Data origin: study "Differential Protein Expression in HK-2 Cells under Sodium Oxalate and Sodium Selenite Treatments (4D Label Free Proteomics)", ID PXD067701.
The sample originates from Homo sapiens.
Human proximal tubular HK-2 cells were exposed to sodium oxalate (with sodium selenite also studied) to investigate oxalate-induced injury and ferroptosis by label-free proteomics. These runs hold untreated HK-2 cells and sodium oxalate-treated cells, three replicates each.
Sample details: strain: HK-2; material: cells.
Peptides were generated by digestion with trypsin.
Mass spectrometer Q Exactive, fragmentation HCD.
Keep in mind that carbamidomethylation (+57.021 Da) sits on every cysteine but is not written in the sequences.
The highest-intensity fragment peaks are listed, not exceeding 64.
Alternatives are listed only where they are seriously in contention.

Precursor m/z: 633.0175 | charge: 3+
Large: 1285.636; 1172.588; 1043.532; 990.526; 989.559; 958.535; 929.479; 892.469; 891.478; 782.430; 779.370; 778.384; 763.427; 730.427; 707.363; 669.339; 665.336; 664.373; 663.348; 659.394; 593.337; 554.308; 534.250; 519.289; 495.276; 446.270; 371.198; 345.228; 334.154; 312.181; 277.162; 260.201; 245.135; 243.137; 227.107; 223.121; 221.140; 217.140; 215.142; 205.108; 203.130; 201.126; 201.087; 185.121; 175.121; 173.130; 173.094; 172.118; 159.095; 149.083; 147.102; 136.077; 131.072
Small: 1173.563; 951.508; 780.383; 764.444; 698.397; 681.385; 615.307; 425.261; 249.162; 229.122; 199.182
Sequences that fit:
#1 LYAADIVFLLDGSSSIGR (probable)
Elemental formula: C86H137N21O27
Theoretical neutral mass: 1895.9993 Da
Precursor error: +16.5 ppm
Bonds covered: 9 of 17
Protein match: Collagen alpha-1(VII) chain (COL7A1, Q02388)
Location: 34-51
Precursor neutral mass: 1896.031 Da
Assignments: y1 at 175.121, y3 at 345.228, y5 at 519.289, y7 at 663.348, y8 at 778.384, y9 at 891.478, y17^2 at 892.469, b2 at 277.162, b5 at 534.250, a2 at 249.162, immonium Y at 136.077